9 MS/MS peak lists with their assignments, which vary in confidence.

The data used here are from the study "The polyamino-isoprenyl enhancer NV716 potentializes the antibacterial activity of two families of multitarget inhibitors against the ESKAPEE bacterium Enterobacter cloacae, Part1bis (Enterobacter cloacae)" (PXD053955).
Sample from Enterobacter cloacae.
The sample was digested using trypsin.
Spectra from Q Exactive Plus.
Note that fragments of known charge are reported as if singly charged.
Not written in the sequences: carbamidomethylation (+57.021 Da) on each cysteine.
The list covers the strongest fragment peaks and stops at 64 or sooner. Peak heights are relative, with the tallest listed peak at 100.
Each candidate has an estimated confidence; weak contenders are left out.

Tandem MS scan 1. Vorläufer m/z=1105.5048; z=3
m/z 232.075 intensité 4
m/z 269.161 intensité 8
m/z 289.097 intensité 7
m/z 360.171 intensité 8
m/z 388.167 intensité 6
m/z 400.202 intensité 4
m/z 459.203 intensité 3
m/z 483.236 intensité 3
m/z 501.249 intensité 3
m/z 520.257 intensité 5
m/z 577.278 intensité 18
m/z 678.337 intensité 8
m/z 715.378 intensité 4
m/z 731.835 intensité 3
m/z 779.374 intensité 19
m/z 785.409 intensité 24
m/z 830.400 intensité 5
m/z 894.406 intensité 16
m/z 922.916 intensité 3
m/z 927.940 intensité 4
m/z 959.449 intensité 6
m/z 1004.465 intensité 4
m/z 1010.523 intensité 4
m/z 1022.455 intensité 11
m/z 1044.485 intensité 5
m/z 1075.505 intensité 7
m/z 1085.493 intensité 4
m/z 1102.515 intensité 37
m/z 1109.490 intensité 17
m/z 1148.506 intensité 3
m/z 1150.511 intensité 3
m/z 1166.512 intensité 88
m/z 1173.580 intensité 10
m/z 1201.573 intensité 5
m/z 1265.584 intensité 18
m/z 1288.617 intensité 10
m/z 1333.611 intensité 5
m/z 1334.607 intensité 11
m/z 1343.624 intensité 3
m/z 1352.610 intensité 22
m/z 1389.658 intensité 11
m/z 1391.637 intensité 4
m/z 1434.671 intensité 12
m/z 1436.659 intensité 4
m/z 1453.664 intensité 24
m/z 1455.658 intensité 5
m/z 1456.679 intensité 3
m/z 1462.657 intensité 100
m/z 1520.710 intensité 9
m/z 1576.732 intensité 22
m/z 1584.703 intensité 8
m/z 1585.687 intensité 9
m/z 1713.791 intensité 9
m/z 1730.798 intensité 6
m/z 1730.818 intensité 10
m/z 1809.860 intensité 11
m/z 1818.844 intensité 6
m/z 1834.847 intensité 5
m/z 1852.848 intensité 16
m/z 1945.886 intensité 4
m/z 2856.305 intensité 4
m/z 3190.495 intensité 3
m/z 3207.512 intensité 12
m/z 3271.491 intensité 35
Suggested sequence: ACGVAGIRPGAYCEPK(carb)MTSVGSQDTTGPM(ox)TR
Match confidence: fairly confident, 90%
Competing matches: none
Modified residues: carbamylation on K16 and oxidation on M29
Molecular formula: C134H220N42O48S4
Cleavages seen: 21 of 30
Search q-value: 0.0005
Observed mass: 3313.493 Da
Order taken from the database: A1-C2, G6-I7, P9-A11, P15-K16, P28-R31
Peak labels: 1462.657 -> b14 | 1166.512 -> y11 | 1102.515 -> y11-CH4SO | 1453.664 -> y14 | 785.409 -> b8 | 1352.610 -> y13 | 779.374 -> y7 | 577.278 -> y5 | 1265.584 -> y12 | 1109.490 -> y10 | 894.406 -> y8 | 1852.848 -> y17 | 1434.671 -> a14 | 1022.455 -> y9 | 1389.658 -> y14-CH4SO | 1334.607 -> y13-H2O | 1288.617 -> y13-CH4SO | 1730.818 -> b16 | 1173.580 -> b12 | 1520.710 -> y15-CH4SO | 1713.791 -> b16-NH3 | 1584.703 -> y15 | 269.161 -> internal PK(carb) | 360.171 -> a4 | 289.097 -> b3 | 388.167 -> b4 | 520.257 -> y4 | 1834.847 -> y17-H2O | 1333.611 -> b13 | 1455.658 -> y27-NH3++ | 830.400 -> y8-CH4SO | 715.378 -> y7-CH4SO | 1945.886 -> b18-NH3 | 400.202 -> internal PK(carb)M | 232.075 -> b2 | 2856.305 -> y26 | 1010.523 -> b11 | 1391.637 -> y25-NH3++ | 922.916 -> b17-NH3++ | 1343.624 -> y24++ | 501.249 -> internal PK(carb)MT | 1148.506 -> y11-H2O | 459.203 -> b5 | 731.835 -> b14++

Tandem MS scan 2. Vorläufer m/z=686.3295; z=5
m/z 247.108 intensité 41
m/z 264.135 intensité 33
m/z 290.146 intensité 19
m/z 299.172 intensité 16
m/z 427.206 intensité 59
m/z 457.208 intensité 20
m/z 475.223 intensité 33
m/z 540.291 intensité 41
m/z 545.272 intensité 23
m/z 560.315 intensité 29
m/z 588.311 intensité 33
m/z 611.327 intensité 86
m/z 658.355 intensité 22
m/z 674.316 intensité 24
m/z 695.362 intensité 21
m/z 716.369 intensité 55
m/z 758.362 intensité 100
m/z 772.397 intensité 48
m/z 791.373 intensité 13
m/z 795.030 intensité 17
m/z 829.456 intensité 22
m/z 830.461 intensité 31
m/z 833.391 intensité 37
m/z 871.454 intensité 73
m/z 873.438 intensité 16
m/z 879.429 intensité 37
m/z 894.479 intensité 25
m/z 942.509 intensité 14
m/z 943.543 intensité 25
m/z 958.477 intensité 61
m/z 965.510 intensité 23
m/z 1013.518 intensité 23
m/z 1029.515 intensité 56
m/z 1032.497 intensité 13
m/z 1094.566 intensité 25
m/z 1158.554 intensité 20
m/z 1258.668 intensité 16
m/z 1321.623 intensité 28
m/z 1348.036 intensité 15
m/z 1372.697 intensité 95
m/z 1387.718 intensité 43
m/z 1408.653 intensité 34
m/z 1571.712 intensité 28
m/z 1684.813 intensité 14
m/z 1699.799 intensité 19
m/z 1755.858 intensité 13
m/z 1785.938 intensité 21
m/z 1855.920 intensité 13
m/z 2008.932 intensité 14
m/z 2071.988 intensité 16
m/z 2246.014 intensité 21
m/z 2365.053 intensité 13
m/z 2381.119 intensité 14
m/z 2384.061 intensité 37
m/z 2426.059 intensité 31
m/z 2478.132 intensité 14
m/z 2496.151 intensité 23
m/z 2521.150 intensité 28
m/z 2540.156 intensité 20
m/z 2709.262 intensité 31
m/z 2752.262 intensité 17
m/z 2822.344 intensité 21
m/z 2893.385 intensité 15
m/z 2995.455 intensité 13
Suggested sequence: no reliable match
Observed mass: 3426.611 Da

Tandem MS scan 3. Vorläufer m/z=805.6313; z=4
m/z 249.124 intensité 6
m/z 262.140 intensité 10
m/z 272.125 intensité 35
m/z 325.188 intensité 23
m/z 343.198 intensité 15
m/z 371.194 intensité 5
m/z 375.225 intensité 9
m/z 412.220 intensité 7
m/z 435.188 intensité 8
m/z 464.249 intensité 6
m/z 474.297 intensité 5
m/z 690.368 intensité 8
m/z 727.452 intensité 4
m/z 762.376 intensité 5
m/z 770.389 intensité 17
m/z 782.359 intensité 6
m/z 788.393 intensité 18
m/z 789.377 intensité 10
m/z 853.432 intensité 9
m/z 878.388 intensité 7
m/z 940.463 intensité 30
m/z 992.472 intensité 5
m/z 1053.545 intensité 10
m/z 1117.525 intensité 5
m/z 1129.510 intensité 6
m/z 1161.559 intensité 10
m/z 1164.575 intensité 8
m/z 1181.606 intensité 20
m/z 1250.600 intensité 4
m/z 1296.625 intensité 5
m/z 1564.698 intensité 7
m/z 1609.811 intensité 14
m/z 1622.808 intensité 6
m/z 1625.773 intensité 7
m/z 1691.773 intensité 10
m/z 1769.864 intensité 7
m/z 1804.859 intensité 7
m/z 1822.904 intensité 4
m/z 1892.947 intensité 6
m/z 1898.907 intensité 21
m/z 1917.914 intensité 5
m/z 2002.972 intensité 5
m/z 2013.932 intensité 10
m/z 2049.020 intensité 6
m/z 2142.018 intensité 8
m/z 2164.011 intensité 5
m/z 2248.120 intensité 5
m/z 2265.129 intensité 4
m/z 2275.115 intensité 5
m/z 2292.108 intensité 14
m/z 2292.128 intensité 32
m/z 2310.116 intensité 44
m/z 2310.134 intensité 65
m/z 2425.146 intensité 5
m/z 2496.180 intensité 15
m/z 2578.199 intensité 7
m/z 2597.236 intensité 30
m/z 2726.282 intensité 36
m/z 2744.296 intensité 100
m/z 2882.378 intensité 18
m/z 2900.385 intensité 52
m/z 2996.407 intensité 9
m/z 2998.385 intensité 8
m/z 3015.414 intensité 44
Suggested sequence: not identified
Observed mass: 3218.496 Da

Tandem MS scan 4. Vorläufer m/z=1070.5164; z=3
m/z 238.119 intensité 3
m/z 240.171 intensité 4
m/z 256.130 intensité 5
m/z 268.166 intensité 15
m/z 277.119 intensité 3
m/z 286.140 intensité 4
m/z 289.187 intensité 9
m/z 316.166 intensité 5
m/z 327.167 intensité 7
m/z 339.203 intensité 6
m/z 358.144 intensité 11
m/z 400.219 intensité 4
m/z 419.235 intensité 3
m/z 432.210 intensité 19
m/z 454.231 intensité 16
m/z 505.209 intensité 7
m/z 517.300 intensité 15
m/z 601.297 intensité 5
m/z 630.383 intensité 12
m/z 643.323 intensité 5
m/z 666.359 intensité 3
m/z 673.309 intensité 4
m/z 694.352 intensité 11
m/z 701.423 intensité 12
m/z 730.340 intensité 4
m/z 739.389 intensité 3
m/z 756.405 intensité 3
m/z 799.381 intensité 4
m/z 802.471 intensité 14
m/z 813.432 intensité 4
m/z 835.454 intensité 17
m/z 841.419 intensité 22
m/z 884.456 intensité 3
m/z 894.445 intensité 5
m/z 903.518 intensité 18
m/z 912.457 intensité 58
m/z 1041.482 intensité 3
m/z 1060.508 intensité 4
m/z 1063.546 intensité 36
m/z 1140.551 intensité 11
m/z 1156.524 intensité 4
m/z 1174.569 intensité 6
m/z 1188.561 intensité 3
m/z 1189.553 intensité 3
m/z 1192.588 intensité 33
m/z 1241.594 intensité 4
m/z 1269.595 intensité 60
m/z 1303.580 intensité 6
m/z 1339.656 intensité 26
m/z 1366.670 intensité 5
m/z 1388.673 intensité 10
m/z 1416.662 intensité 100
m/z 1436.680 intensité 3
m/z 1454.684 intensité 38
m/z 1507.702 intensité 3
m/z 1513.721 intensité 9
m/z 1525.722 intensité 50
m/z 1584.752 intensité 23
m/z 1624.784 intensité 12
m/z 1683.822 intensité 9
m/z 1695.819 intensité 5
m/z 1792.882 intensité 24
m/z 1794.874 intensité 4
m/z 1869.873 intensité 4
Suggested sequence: LDGASLHFAPMEFPAVADFECTTALVEAAK as its M+1 isotope
Match confidence: confident, 99%
Competing matches: none
Modified residues: only the fixed ones
Molecular formula: C144H218N34O45S2
Cleavages seen: 20 of 29
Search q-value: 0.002
Observed mass: 3208.527 Da (M+1 peak)
Order taken from the database: L1-G3, A4-H7, P10-M11, V26-E27, A28-K30
Peak labels: 1416.662 -> b13 | 1269.595 -> b12 | 912.457 -> b9 | 1525.722 -> y14 | 1454.684 -> y13 | 1063.546 -> y10 | 1192.588 -> y11 | 1339.656 -> y12 | 1792.882 -> y17 | 1584.752 -> b15 | 841.419 -> b8 | 903.518 -> y9 | 454.231 -> internal PAVAD | 517.300 -> y5 | 268.166 -> internal PAV | 802.471 -> y8 | 630.383 -> y6 | 1624.784 -> y15 | 701.423 -> y7 | 358.144 -> internal PME | 1140.551 -> b11 | 694.352 -> b7 | 1388.673 -> a13 | 1683.822 -> b16 | 289.187 -> y3 | 1513.721 -> b14 | 505.209 -> internal PMEF | 1174.569 -> y11-H2O | 339.203 -> internal PAVA | 1695.819 -> y16 | 316.166 -> internal FAP | 894.445 -> b9-H2O | 601.297 -> internal PAVADF | 286.140 -> b3 | 1241.594 -> a12 | 1869.873 -> b18 | 400.219 -> y4-H2O | 813.432 -> a8 | 277.119 -> internal EF | 1507.702 -> y14-H2O | 666.359 -> a7 | 1436.680 -> y13-H2O

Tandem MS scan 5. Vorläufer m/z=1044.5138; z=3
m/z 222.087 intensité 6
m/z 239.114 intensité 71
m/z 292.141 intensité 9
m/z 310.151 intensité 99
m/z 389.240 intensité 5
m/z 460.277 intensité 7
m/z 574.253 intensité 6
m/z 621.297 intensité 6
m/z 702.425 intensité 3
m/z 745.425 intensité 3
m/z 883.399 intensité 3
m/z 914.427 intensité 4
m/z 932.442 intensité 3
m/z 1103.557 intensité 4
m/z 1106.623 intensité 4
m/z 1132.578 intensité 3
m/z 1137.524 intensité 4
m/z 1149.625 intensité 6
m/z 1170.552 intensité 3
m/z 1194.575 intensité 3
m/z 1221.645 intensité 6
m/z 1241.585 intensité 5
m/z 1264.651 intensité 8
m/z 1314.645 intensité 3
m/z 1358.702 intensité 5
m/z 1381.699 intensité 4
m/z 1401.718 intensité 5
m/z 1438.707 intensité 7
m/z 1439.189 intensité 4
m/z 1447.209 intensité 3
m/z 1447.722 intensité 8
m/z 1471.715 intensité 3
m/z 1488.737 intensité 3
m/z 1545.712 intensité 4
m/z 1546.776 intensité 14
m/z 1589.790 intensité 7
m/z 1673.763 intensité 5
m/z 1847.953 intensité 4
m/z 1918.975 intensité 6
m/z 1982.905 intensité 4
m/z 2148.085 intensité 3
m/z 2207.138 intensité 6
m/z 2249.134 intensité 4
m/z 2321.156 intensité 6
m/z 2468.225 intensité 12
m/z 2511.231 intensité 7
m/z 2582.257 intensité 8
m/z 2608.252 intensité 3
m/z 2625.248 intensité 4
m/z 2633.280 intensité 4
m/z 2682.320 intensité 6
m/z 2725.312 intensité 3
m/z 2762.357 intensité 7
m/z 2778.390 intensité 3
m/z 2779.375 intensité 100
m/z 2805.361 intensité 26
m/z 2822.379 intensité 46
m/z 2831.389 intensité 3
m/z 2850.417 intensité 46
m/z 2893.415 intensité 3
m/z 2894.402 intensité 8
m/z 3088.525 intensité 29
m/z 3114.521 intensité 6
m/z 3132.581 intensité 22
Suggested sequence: THAPVDFDTSVASTITSHDAGYINK(carb)ALEK
Match confidence: leaning, 80%
Competing matches: none
Observed mass: 3130.520 Da
Peak labels: 310.151 -> b3 | 239.114 -> b2 | 2822.379 -> y26 | 2805.361 -> y26-NH3 | 292.141 -> b3-H2O | 2894.402 -> y27 isotope | 1264.651 -> y11 | 1447.722 -> y27++ isotope | 1589.790 -> y14 | 460.277 -> y4 | 2511.231 -> y23 | 1438.707 -> y27-NH3++ | 1149.625 -> y10 | 621.297 -> b6 | 574.253 -> internal PVDFD | 1401.718 -> y12 | 389.240 -> y3 | 1241.585 -> b12 | 2249.134 -> y21 | 1137.524 -> b22++ | 1982.905 -> b19 | 2608.252 -> y24-H2O | 1488.737 -> y13 | 1447.209 -> y27++ | 883.399 -> b8 | 2893.415 -> y27 | 745.425 -> y6 | 2725.312 -> y25 | 1471.715 -> y13-NH3 | 1170.552 -> b11 | 2148.085 -> y20

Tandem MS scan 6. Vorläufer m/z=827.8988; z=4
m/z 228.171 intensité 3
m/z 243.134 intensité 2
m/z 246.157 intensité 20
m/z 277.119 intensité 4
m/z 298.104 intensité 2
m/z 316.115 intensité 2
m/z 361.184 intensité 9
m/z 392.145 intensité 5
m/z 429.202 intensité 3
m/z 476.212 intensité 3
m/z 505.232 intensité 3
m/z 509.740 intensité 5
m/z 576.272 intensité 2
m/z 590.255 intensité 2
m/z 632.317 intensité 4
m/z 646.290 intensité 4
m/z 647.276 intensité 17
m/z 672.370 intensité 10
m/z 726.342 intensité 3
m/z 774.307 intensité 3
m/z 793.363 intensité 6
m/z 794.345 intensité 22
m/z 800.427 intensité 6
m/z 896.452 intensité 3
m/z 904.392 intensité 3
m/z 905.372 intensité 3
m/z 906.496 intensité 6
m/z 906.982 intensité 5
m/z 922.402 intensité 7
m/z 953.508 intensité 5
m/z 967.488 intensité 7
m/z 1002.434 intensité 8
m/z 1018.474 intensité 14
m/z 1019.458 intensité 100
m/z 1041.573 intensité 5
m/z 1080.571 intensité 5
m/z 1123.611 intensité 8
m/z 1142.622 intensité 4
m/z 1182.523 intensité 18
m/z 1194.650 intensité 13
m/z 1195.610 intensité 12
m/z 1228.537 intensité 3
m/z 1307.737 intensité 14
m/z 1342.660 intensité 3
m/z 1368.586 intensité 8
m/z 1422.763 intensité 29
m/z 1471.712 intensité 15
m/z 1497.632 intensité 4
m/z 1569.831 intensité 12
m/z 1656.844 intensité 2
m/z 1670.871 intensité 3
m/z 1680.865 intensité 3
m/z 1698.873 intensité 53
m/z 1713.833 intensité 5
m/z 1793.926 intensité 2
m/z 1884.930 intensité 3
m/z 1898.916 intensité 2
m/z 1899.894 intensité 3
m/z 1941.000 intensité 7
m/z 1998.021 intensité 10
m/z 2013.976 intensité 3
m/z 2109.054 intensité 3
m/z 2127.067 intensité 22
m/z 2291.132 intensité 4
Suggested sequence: VKPIRDEDGLAIDFEIEGEYPQFGNN(deam)DAR
Match confidence: fairly confident, 95%
Competing matches: none
Modified residues: deamidation on N26
Molecular formula: C145H218N38O51
Cleavages seen: 20 of 28
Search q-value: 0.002
Observed mass: 3307.566 Da
Order taken from the database: V1-K2, P3-D8, G9-L10, A28-R29
Peak labels: 1019.458 -> y9 | 1698.873 -> b15 | 1422.763 -> b13 | 794.345 -> y7 | 2127.067 -> b19 | 246.157 -> y2 | 1182.523 -> y10 | 647.276 -> y6 | 1307.737 -> b12 | 1194.650 -> b11 | 1569.831 -> b14 | 1998.021 -> b18 | 361.184 -> y3 | 1002.434 -> y9-NH3 | 1368.586 -> y12 | 1123.611 -> b10 | 1941.000 -> b17 | 922.402 -> y8 | 953.508 -> b8 | 392.145 -> internal DFE | 1497.632 -> y13 | 277.119 -> internal FE | 476.212 -> y4 | 726.342 -> internal PIRDED | 228.171 -> b2 | 1680.865 -> b15-H2O | 2109.054 -> b19-H2O | 505.232 -> internal IDFE | 904.392 -> y8-H2O | 905.372 -> y8-NH3 | 429.202 -> internal EIEG | 1670.871 -> a15 | 243.134 -> internal EI | 590.255 -> y5 | 298.104 -> internal EGE-H2O | 316.115 -> internal EGE

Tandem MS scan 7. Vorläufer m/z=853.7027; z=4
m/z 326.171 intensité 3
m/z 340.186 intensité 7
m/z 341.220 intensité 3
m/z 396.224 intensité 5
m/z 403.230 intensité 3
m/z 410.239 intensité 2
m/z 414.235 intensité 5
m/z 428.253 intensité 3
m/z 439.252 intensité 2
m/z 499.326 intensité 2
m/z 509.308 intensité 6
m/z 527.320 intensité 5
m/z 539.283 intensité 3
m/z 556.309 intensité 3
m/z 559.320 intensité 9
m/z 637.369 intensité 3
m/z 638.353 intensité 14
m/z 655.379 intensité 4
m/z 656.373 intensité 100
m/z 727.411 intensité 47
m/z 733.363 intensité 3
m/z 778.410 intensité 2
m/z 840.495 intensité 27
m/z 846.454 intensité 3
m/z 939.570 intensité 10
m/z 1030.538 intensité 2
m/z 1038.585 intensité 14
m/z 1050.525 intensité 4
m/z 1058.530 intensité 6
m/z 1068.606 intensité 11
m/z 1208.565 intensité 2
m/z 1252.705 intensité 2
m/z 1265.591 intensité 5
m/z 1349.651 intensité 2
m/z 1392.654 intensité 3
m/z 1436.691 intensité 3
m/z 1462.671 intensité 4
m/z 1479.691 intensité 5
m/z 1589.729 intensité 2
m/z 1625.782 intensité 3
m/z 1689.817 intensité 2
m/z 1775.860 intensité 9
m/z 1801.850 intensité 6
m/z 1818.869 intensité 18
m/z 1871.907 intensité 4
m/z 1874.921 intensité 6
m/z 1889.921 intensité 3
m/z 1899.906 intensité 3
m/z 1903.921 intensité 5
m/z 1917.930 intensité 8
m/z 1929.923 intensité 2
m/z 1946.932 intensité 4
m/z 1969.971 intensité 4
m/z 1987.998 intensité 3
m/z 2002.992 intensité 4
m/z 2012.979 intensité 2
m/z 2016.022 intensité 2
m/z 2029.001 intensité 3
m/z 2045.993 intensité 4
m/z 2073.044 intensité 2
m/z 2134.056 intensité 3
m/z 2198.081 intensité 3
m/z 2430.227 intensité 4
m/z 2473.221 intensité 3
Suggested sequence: VVNTLGAPIDGK(carb)GPVEHDGFSPIEVIAPGVIDR
Match confidence: doubtful, 30%
Competing matches: none
Observed mass: 3410.782 Da
Peak labels: 656.373 -> y6 | 727.411 -> y7 | 840.495 -> y8 | 638.353 -> b7-NH3 | 1068.606 -> y10 | 939.570 -> y9 | 559.320 -> y5 | 340.186 -> internal PIE | 509.308 -> b5-H2O | 1058.530 -> b21-H2O++ | 414.235 -> b4 | 527.320 -> b5 | 396.224 -> b4-H2O | 655.379 -> b7 | 428.253 -> internal VNTL | 637.369 -> b7-H2O | 2029.001 -> b20-H2O | 326.171 -> internal PID | 2134.056 -> b21 | 2473.221 -> b24 | 403.230 -> y3 | 499.326 -> a5 | 439.252 -> internal PIEV

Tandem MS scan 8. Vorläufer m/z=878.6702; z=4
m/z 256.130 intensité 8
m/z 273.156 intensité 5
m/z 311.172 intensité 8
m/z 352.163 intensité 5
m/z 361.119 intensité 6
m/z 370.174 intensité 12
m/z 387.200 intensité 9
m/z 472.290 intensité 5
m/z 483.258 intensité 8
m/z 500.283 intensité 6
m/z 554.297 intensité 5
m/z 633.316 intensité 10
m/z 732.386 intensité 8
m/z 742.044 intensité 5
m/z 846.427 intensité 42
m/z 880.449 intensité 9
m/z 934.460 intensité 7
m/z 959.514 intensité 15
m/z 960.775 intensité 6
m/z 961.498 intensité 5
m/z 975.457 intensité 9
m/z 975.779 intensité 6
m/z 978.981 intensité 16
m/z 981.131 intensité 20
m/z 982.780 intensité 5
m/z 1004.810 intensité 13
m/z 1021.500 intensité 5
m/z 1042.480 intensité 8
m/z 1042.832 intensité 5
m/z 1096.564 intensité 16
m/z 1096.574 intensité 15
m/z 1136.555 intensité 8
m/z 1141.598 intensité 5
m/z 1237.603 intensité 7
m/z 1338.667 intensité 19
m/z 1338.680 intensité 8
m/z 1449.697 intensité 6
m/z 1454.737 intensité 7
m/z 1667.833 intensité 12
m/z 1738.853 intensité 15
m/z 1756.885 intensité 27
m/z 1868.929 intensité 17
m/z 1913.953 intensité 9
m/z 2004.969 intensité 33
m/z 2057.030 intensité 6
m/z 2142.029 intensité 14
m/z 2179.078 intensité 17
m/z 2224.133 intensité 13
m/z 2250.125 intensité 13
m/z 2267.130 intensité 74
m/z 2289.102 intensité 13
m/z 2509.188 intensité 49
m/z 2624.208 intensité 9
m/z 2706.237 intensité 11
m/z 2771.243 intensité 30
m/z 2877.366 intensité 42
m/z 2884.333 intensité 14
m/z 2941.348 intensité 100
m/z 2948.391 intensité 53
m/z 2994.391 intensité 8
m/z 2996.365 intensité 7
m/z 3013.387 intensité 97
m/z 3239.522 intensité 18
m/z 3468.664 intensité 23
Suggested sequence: K(carb)TNLAGLM(ox)DGYFHHEASIEGGQHLNVNVMNR
Match confidence: tentative, 55%
Competing matches: (carb)-KTNLAGLM(ox)DGYFHHEASIEGGQHLNVNVMNR (doubtful, 30%)
The doubt is over which residue is modified.
Observed mass: 3510.652 Da
Peak labels (top candidate): 2941.348 -> y26 | 2948.391 -> y27-CH4SO | 2509.188 -> y22 | 846.427 -> y7 | 2877.366 -> y26-CH4SO | 2004.969 -> y18 | 2771.243 -> y24 | 981.131 -> y26+++ | 1338.667 -> y12 | 3239.522 -> y29 | 1096.564 -> y9 | 959.514 -> y8 | 1738.853 -> y16 | 2884.333 -> y25 | 2142.029 -> y19 | 2289.102 -> y20 | 1004.810 -> y27+++ | 370.174 -> b3-NH3 | 1667.833 -> y15 | 633.316 -> y5 | 387.200 -> b3 | 2624.208 -> y23 | 256.130 -> b2-NH3 | 483.258 -> b4-NH3 | 732.386 -> y6 | 2994.391 -> y27-H2O | 934.460 -> y17++ | 500.283 -> b4 | 1449.697 -> y13-H2O | 554.297 -> b5-NH3 | 273.156 -> b2 | 472.290 -> a4

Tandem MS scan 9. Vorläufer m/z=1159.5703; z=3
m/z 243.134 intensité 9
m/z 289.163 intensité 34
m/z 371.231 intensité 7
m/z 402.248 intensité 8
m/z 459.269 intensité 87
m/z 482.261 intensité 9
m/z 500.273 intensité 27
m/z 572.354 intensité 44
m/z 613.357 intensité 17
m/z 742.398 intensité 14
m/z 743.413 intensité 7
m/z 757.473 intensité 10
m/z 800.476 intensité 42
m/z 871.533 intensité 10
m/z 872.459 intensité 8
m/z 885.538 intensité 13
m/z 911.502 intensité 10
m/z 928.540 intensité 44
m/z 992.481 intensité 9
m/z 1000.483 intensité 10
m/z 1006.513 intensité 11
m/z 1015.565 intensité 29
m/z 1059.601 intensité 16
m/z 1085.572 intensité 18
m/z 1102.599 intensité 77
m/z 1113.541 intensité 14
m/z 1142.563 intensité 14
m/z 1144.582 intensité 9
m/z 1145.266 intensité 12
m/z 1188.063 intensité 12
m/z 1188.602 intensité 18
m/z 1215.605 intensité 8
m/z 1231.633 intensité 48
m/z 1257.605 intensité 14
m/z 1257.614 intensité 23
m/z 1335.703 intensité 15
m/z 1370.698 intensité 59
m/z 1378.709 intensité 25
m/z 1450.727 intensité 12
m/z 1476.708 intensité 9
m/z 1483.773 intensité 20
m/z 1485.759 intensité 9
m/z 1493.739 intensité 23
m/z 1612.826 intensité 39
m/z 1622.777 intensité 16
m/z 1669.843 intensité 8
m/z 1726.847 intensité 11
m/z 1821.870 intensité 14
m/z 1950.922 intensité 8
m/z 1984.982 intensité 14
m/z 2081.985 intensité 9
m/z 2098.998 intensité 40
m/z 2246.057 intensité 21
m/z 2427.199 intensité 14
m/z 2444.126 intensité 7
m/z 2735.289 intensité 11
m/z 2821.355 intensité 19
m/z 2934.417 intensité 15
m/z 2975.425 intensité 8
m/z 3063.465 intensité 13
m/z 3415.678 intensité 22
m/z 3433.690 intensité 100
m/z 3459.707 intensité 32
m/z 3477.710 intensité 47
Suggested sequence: LEKEIETYHNLLEGGQEDFESSGAGK(carb)IGLGGR
Match confidence: fairly confident, 90%
Competing matches: none
Modified residues: carbamylation on K26
Molecular formula: C149H234N42O54
Cleavages seen: 23 of 31
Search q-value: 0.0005
Observed mass: 3475.689 Da
Order taken from the database: L1-E2, T7-Y8, H9-N10, G15-Q16, G23-A24, G25-K26, G30-R32
Peak labels: 459.269 -> y5 | 1102.599 -> y12 | 1370.698 -> b11 | 1231.633 -> y13 | 572.354 -> y6 | 928.540 -> y10 | 800.476 -> y8 | 2098.998 -> b18 | 1612.826 -> b13 | 289.163 -> y3 | 1015.565 -> y11 | 500.273 -> b4 | 1378.709 -> y14 | 1493.739 -> y15 | 1257.614 -> b10 | 2246.057 -> b19 | 1483.773 -> b12 | 1085.572 -> y12-NH3 | 613.357 -> b5 | 1622.777 -> y16 | 742.398 -> b6 | 1188.063 -> b20++ | 2735.289 -> y26 | 1006.513 -> b8 | 911.502 -> y10-NH3 | 243.134 -> b2 | 482.261 -> b4-H2O | 1476.708 -> y15-NH3 | 992.481 -> b17++ | 2081.985 -> b18-NH3 | 402.248 -> y4 | 1669.843 -> b14 | 371.231 -> b3 | 2444.126 -> b21-H2O